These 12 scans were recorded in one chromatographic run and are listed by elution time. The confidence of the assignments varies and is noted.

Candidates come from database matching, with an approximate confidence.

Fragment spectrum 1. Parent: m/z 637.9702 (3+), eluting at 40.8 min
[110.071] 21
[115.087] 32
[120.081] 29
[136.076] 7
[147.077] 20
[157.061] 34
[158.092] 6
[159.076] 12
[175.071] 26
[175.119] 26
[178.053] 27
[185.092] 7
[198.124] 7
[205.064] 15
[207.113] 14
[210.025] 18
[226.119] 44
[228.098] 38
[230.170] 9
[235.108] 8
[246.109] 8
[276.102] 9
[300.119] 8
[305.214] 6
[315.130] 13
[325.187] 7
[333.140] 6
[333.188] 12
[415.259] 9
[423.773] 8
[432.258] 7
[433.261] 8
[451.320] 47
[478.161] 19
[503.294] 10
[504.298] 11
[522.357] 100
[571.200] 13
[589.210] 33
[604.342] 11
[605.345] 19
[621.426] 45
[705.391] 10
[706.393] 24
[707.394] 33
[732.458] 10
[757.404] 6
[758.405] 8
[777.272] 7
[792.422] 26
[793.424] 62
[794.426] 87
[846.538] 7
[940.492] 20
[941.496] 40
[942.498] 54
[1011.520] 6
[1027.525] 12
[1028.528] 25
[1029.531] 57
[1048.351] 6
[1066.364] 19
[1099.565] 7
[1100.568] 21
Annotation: 451.320 -> y1 | 522.357 -> y2 | 621.426 -> y3 | 846.538 -> y5 | 423.773 -> y5^2 | 205.064 -> b2 | 276.102 -> b3 | 478.161 -> b5 | 777.272 -> b8 | 1066.364 -> b11 | 732.458 -> y4-NH3 | 415.259 -> y5-NH3^2 | 1048.351 -> b11-H2O | 300.119 -> int SDP | 325.187 -> int PQV | 589.210 -> int PSDSSD | 305.214 -> cleaved tag
Putative IDs: {"M[Oxidation]GASDPSDSSDPQVAK[TMTpro]": "firm, 99%"}
Mods: oxidation on M1 and a TMTpro tag on K16; Precursor mass error: +1.9 ppm; Bond coverage: 8 of 15; Source protein: Titin (Ttn, A2ASS6)

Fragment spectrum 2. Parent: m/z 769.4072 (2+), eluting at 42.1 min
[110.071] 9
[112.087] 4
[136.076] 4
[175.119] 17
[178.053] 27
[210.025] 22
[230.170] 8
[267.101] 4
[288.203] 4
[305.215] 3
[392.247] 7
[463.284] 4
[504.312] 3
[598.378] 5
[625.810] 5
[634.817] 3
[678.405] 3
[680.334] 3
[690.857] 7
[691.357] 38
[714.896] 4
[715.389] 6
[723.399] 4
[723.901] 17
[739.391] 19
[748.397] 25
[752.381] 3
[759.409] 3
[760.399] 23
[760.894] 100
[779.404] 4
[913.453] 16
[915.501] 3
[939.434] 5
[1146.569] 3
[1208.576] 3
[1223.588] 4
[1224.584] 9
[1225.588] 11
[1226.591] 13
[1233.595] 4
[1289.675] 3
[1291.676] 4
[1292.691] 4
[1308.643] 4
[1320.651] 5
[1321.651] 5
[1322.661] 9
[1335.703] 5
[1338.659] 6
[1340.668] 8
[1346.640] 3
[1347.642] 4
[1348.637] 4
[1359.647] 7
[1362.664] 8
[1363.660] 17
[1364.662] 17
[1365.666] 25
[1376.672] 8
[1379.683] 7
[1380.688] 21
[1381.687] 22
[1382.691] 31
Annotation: 175.119 -> y1 | 288.203 -> y2 | 598.378 -> y5 | 392.247 -> b1 | 463.284 -> b2 | 680.334 -> b4 | 779.404 -> b5 | 939.434 -> b6 | 760.399 -> precursor-NH3^2 | 112.087 -> imm. R-NH3 | 305.215 -> cleaved tag | 760.894 -> precursor-NH3^2+i
Putative IDs: {"[TMTpro]-SAC[Carbamidomethyl]GVC[Carbamidomethyl]PGRLR selected as M+1": "good, 85%", "other": "speculative, 15%"}
Mods: a TMTpro tag on the N-terminus, carbamidomethylation on C3 and carbamidomethylation on C6; Bond coverage: 7 of 10; Source protein: Large ribosomal subunit protein eL34 (Rpl34, Q9D1R9)

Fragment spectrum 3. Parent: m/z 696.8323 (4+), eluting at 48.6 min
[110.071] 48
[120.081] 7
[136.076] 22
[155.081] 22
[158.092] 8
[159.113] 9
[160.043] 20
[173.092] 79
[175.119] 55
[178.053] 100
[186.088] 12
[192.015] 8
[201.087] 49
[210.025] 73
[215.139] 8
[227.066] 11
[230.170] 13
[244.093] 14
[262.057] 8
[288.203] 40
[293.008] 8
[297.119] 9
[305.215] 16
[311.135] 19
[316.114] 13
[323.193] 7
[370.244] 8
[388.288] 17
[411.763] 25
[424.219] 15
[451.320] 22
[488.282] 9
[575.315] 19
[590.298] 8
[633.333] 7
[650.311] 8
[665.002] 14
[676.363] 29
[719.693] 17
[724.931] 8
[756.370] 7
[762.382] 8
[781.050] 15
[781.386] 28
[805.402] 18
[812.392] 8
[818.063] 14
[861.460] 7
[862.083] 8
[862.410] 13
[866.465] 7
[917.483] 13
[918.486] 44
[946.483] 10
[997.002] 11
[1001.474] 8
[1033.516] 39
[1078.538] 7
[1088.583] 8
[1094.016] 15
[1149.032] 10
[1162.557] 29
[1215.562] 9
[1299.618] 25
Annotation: 175.119 -> y1 | 288.203 -> y2 | 488.282 -> y4 | 575.315 -> y5 | 676.363 -> y6 | 805.402 -> y7 | 918.486 -> y8 | 1033.516 -> y9 | 1162.557 -> y10 | 1299.618 -> y11 | 650.311 -> y11^2 | 866.465 -> y12^2 | 946.483 -> y13^2 | 997.002 -> y14^2 | 665.002 -> y14^3 | 1078.538 -> y15^2 | 781.050 -> y17^3 | 862.083 -> y19^3 | 201.087 -> b2 | 316.114 -> b3 | 158.092 -> y1-NH3 | 173.092 -> a2 | 186.088 -> int QG | 244.093 -> int DQ | 110.071 -> imm. H | 136.076 -> imm. Y | 305.215 -> cleaved tag | 781.386 -> y17^3+i | 862.410 -> y19^3+i
Putative IDs: {"AEDQGQYTC[Carbamidomethyl]K[TMTpro]HEDLETSAELR": "firm, 99%"}
Mods: carbamidomethylation on C9 and a TMTpro tag on K10; Precursor mass error: +0.3 ppm; Bond coverage: 17 of 20; Source protein: Titin (Ttn, A2ASS6)

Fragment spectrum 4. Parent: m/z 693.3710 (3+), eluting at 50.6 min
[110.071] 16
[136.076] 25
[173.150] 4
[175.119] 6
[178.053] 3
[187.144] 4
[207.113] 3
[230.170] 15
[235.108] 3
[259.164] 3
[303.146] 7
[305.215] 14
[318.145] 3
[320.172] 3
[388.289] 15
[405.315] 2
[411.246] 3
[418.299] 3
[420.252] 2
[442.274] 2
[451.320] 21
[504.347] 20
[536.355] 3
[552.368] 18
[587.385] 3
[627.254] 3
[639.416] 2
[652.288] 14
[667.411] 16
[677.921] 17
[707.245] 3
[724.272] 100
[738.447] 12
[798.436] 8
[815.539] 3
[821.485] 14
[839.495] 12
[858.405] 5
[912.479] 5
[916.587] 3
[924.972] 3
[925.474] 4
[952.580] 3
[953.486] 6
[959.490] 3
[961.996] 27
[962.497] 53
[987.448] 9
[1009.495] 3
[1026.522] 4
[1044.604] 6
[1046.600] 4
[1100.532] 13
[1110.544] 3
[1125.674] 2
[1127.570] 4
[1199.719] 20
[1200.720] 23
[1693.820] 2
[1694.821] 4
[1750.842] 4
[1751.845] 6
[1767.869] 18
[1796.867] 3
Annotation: 451.320 -> y1 | 536.355 -> y4^2 | 677.921 -> y6^2 | 320.172 -> b2 | 724.272 -> b5 | 303.146 -> b2-NH3 | 707.245 -> b5-NH3 | 136.076 -> imm. Y | 305.215 -> cleaved tag
Putative IDs: {"YREC[Carbamidomethyl]DPWTSK[TMTpro]K[TMTpro]": "fair, 65%", "other": "speculative, 35%"}

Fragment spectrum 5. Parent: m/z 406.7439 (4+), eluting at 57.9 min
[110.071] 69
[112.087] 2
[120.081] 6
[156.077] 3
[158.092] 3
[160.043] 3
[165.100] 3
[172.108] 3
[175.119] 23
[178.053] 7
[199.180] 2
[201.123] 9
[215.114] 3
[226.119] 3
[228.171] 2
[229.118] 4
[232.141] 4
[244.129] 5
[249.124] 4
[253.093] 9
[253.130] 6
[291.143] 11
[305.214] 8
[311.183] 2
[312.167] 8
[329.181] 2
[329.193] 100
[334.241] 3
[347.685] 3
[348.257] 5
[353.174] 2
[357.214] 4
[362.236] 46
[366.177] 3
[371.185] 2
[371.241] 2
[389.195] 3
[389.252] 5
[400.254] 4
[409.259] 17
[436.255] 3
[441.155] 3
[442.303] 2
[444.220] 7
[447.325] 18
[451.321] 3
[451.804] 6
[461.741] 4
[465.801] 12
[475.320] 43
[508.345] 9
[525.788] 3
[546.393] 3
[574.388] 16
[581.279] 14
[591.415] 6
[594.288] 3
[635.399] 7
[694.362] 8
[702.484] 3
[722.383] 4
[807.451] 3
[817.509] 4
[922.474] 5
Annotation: 175.119 -> y1 | 232.141 -> y2 | 329.193 -> y3 | 165.100 -> y3^2 | 444.220 -> y4 | 581.279 -> y5 | 291.143 -> y5^2 | 694.362 -> y6 | 347.685 -> y6^2 | 807.451 -> y7 | 922.474 -> y8 | 461.741 -> y8^2 | 702.484 -> b4 | 817.509 -> b5 | 409.259 -> b5^2 | 465.801 -> b6^2 | 158.092 -> y1-NH3 | 215.114 -> y2-NH3 | 311.183 -> y3-H2O | 312.167 -> y3-NH3 | 400.254 -> b5-H2O^2 | 201.123 -> int DI-CO | 229.118 -> int DI | 253.093 -> int HD | 366.177 -> int IHD | 110.071 -> imm. H | 112.087 -> imm. R-NH3 | 305.214 -> cleaved tag
Putative IDs: {"GIVK[TMTpro]DIIHDPGR": "firm, 99%"}
Mods: a TMTpro tag on K4; Precursor mass error: +2.2 ppm; Bond coverage: 8 of 11

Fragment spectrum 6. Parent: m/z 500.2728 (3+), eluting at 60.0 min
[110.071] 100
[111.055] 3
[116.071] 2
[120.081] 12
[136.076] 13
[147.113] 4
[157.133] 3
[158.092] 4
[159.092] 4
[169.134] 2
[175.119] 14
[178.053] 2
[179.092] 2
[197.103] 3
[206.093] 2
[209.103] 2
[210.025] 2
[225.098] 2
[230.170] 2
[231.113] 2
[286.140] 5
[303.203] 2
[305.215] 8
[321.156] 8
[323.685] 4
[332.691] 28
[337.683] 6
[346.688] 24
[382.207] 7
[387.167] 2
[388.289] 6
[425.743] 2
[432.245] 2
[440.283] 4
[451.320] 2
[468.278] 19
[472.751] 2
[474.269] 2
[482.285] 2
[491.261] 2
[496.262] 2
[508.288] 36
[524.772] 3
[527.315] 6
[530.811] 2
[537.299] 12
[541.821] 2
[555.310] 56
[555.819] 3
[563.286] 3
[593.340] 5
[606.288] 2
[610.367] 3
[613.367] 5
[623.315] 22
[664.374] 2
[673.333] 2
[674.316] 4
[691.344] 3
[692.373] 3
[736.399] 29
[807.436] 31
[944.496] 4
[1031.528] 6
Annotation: 175.119 -> y1 | 508.288 -> y4 | 623.315 -> y5 | 736.399 -> y6 | 807.436 -> y7 | 944.496 -> y8 | 472.751 -> y8^2 | 1031.528 -> y9 | 468.278 -> b1 | 555.310 -> b2 | 692.373 -> b3 | 346.688 -> b3^2 | 382.207 -> b4^2 | 496.262 -> b6^2 | 524.772 -> b7^2 | 158.092 -> y1-NH3 | 321.156 -> y2-NH3 | 491.261 -> y4-NH3 | 606.288 -> y5-NH3 | 537.299 -> b2-H2O | 337.683 -> b3-H2O^2 | 440.283 -> a1 | 527.315 -> a2 | 664.374 -> a3 | 197.103 -> int SH-CO | 209.103 -> int HA | 225.098 -> int SH | 286.140 -> int LDG | 110.071 -> imm. H | 136.076 -> imm. Y | 305.215 -> cleaved tag
Putative IDs: {"[TMTpro]-YSHALDGLYR": "firm, 99%"}
Mods: a TMTpro tag on the N-terminus; Precursor mass error: +4.3 ppm; Bond coverage: 8 of 9; Source protein: Mitochondrial dicarboxylate carrier (Slc25a10, Q9QZD8)

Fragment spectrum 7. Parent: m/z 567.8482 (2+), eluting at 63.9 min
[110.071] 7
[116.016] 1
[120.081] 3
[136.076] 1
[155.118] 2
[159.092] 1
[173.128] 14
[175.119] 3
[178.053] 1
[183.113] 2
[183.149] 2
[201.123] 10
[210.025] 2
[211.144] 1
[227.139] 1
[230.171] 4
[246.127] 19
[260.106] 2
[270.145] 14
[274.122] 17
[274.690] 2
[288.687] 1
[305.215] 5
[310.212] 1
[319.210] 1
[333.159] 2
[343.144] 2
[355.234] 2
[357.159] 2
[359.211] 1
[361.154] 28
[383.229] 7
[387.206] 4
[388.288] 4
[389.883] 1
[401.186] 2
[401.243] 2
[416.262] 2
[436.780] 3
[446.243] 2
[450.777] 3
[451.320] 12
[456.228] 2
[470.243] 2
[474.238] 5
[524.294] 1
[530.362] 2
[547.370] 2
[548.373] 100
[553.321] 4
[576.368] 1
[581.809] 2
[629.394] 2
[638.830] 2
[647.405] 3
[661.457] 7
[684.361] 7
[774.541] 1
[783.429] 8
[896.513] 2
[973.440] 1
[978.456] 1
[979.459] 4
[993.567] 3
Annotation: 451.320 -> y1 | 548.373 -> y2 | 661.457 -> y3 | 774.541 -> y4 | 201.123 -> b2 | 361.154 -> b3 | 474.238 -> b4 | 530.362 -> y2-H2O | 183.113 -> b2-H2O | 343.144 -> b3-H2O | 456.228 -> b4-H2O | 173.128 -> a2 | 333.159 -> a3 | 446.243 -> a4 | 183.149 -> int IP-CO | 211.144 -> int IP | 246.127 -> int C[Carbamidomethyl]L-CO | 260.106 -> int VC[Carbamidomethyl] | 274.122 -> int C[Carbamidomethyl]L | 387.206 -> int C[Carbamidomethyl]LI | 305.215 -> cleaved tag
Putative IDs: {"TVC[Carbamidomethyl]LIPK[TMTpro]": "firm, 98%"}
Mods: carbamidomethylation on C3 and a TMTpro tag on K7; Precursor mass error: +1.4 ppm; Bond coverage: 5 of 6; Source protein: Glycine dehydrogenase (decarboxylating), mitochondrial (Gldc, Q91W43)

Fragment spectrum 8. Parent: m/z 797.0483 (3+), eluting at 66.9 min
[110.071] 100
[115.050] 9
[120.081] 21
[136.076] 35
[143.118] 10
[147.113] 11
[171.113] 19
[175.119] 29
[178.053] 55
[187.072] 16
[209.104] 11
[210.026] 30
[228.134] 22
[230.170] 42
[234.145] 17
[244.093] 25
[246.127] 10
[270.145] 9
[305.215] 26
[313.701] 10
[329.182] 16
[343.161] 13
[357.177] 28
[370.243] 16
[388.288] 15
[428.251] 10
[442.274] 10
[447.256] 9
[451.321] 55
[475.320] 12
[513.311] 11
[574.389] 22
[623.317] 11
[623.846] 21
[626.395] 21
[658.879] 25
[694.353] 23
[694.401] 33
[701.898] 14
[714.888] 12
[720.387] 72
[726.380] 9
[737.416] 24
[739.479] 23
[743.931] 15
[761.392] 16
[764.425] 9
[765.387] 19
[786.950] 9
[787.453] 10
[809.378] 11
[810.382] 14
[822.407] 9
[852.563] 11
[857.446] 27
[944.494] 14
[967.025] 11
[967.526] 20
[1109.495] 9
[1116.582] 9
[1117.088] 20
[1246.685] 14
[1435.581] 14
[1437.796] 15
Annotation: 175.119 -> y1 | 720.387 -> y6 | 857.446 -> y7 | 1109.495 -> b8 | 1116.582 -> y9-NH3 | 110.071 -> imm. H | 120.081 -> imm. F | 136.076 -> imm. Y | 305.215 -> cleaved tag
Putative IDs: {"[TMTpro]-QSEGSNSDM[Oxidation]YLHPVAMFR": "tentative, 40%", "other": "tentative, 60%"}

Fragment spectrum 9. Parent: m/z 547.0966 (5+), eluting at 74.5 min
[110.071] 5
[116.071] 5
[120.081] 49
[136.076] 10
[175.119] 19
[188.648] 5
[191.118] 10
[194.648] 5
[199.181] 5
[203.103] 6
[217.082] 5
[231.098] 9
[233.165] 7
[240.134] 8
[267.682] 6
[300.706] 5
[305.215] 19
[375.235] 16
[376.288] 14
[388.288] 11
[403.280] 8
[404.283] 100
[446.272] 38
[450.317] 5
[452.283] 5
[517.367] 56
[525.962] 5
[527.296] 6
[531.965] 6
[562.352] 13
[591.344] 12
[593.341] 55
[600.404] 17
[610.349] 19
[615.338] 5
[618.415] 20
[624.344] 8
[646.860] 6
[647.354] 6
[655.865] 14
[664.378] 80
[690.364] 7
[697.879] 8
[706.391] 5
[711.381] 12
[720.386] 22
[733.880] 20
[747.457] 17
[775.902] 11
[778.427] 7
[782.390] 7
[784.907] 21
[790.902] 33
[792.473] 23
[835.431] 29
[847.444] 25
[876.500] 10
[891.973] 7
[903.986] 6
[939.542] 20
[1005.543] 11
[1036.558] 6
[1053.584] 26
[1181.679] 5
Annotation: 175.119 -> y1 | 610.349 -> y10^2 | 690.364 -> y11^2 | 733.880 -> y12^2 | 790.902 -> y13^2 | 847.444 -> y14^2 | 903.986 -> y15^2 | 562.352 -> b2 | 778.427 -> b4 | 782.390 -> y13-NH3^2 | 110.071 -> imm. H | 120.081 -> imm. F | 305.215 -> cleaved tag
Putative IDs: {"K[TMTpro]ESEFLLNSC[Carbamidomethyl]PERLLGHLER": "good, 90%"}
Mods: a TMTpro tag on K1 and carbamidomethylation on C10; Precursor mass error: +0.7 ppm; Bond coverage: 9 of 19; Source protein: IgG receptor FcRn large subunit p51 (Fcgrt, Q61559)

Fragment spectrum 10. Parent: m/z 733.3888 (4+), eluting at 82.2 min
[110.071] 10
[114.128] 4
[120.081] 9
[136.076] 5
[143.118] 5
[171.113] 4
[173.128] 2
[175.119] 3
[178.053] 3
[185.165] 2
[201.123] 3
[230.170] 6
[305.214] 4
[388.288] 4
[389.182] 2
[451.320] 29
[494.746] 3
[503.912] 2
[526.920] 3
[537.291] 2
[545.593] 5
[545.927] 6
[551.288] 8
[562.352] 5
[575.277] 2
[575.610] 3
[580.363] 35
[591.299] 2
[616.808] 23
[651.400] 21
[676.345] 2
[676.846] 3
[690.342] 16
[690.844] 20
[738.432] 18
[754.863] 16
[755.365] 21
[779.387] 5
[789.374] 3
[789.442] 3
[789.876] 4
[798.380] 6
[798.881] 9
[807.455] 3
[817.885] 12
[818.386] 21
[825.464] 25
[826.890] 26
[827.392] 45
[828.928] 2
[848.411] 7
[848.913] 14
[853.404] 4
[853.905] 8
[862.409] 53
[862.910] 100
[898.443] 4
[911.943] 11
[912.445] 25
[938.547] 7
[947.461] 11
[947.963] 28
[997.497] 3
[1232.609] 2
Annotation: 451.320 -> y1 | 580.363 -> y2 | 651.400 -> y3 | 738.432 -> y4 | 825.464 -> y5 | 938.547 -> y6 | 494.746 -> b5^2 | 551.288 -> b6^2 | 1232.609 -> b7 | 616.808 -> b7^2 | 690.342 -> b8^2 | 754.863 -> b9^2 | 798.380 -> b10^2 | 826.890 -> b11^2 | 862.409 -> b12^2 | 575.277 -> b12^3 | 911.943 -> b13^2 | 947.461 -> b14^2 | 562.352 -> y2-H2O | 807.455 -> y5-H2O | 789.374 -> b10-H2O^2 | 817.885 -> b11-H2O^2 | 853.404 -> b12-H2O^2 | 143.118 -> int AV-CO | 171.113 -> int AV | 173.128 -> int LS-CO | 201.123 -> int LS | 110.071 -> imm. H | 120.081 -> imm. F | 305.214 -> cleaved tag | 575.610 -> b12^3+i | 690.844 -> b8^2+i | 755.365 -> b9^2+i | 789.876 -> b10-H2O^2+i | 798.881 -> b10^2+i | 818.386 -> b11-H2O^2+i | 827.392 -> b11^2+i | 853.905 -> b12-H2O^2+i | 862.910 -> b12^2+i | 912.445 -> b13^2+i
Putative IDs: {"HK[TMTpro]EEC[Carbamidomethyl]LMFESGAVAVLSSAEK[TMTpro]": "firm, 99%"}
Mods: a TMTpro tag on K2, carbamidomethylation on C5 and a TMTpro tag on K21; Precursor mass error: +2.9 ppm; Bond coverage: 16 of 20; Source protein: Synaptojanin-1 (Synj1, Q8CHC4)

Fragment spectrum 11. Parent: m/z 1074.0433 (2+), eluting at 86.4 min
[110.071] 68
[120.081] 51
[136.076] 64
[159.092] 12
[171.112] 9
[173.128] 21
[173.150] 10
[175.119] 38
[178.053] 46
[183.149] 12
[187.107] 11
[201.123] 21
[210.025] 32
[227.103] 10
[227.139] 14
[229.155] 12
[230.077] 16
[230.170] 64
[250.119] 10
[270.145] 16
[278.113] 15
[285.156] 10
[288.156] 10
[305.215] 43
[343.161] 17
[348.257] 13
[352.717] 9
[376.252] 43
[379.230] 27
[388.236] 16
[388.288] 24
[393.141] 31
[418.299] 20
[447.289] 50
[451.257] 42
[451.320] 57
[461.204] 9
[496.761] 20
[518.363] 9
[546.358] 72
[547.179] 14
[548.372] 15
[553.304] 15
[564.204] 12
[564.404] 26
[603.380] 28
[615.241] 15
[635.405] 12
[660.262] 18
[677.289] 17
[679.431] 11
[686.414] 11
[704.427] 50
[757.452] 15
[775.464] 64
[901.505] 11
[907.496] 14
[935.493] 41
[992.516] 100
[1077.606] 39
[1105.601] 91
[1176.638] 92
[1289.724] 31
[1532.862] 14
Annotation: 376.252 -> b1 | 447.289 -> b2 | 546.358 -> b3 | 603.380 -> b4 | 704.427 -> b5 | 775.464 -> b6 | 935.493 -> b7 | 992.516 -> b8 | 1105.601 -> b9 | 1176.638 -> b10 | 1289.724 -> b11 | 686.414 -> b5-H2O | 757.452 -> b6-H2O | 348.257 -> a1 | 518.363 -> a3 | 907.496 -> a7 | 1077.606 -> a9 | 171.112 -> int AV | 230.077 -> int ND | 250.119 -> int NY-CO | 278.113 -> int NY | 285.156 -> int LGN | 343.161 -> int NDL | 393.141 -> int YND | 136.076 -> imm. Y | 305.215 -> cleaved tag
Putative IDs: {"[TMTpro]-AAVGTAC[Carbamidomethyl]GLALGNYNDLY": "firm, 99%"}
Mods: a TMTpro tag on the N-terminus and carbamidomethylation on C7; Precursor mass error: +1.4 ppm; Bond coverage: 11 of 17; Source protein: Acetoacetyl-CoA synthetase (Aacs, Q9D2R0)

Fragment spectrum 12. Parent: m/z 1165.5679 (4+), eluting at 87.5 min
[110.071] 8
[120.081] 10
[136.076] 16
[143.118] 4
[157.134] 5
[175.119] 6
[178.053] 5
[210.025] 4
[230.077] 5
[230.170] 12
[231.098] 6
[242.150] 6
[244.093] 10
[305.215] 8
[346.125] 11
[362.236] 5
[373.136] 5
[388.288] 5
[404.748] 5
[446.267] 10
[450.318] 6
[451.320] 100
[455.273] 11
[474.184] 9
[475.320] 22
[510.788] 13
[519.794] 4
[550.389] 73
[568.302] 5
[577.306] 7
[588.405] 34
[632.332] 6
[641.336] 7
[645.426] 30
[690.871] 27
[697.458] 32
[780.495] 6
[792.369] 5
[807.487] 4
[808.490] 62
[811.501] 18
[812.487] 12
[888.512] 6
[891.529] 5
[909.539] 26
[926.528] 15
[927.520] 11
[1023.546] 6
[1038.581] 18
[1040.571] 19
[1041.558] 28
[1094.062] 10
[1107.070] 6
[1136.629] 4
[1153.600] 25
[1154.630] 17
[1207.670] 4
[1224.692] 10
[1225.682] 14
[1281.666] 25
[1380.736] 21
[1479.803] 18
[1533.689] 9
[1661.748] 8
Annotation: 451.320 -> y1 | 550.389 -> y2 | 697.458 -> y3 | 811.501 -> y4 | 926.528 -> y5 | 1040.571 -> y6 | 1224.692 -> y8 | 362.236 -> b1 | 475.320 -> b2 | 588.405 -> b3 | 645.426 -> b4 | 808.490 -> b5 | 909.539 -> b6 | 1038.581 -> b7 | 1153.600 -> b8 | 1281.666 -> b9 | 1380.736 -> b10 | 1479.803 -> b11 | 1533.689 -> b25^2 | 1661.748 -> b29^2 | 1023.546 -> y6-NH3 | 1136.629 -> y7-NH3 | 1207.670 -> y8-NH3 | 891.529 -> b6-H2O | 780.495 -> a5 | 230.077 -> int ND | 231.098 -> int TE | 242.150 -> int AGI | 244.093 -> int DQ | 346.125 -> int TED | 373.136 -> int EDQ | 474.184 -> int TEDQ | 110.071 -> imm. H | 120.081 -> imm. F | 136.076 -> imm. Y | 305.215 -> cleaved tag
Putative IDs: {"[TMTpro]-GILGYTEDQVVSC[Carbamidomethyl]DFN[Deamidated]SNSHSSTFDAGAGIALNDNFVK[TMTpro]": "tentative, 40%", "[TMTpro]-GILGYTEDQVVSC[Carbamidomethyl]DFNSN[Deamidated]SHSSTFDAGAGIALNDNFVK[TMTpro]": "tentative, 40%", "other": "speculative, 20%"}
Positional isomers that this scan does not fully resolve.

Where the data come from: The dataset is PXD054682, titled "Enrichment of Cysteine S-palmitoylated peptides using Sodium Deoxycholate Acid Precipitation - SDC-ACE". The study covers Acyrthosiphon pisum and Mus musculus. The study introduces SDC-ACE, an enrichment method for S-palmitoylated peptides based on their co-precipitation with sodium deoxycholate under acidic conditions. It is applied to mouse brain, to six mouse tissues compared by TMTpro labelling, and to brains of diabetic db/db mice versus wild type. Experimental condition: material: tissue membrane protein fraction (pooled TMT mix of six tissues); tmt channels: kidney, heart, brain, liver, brown adipose tissue, white adipose tissue (2 replicates each), tissue mixture; extract: SDC-ACE enriched de-palmitoylated peptides; method: TMTpro labelling, high pH RP fractionation, Orbitrap Exploris 480, HCD; fraction: high pH fraction 05. The proteins were cleaved with trypsin. Acquired with HCD fragmentation.